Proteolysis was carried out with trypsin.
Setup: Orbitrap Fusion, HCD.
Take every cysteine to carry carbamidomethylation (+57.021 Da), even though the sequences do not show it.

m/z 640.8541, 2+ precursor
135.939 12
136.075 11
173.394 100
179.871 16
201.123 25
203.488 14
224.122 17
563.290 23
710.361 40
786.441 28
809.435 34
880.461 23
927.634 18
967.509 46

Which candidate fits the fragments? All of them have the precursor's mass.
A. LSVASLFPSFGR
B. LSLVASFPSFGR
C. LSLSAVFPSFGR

Answer: C

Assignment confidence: 0.99
Peak labels: [(201.123, "b2+"), (563.290, "y5+"), (710.361, "y6+"), (809.435, "y7+"), (880.461, "y8+"), (967.509, "y9+")]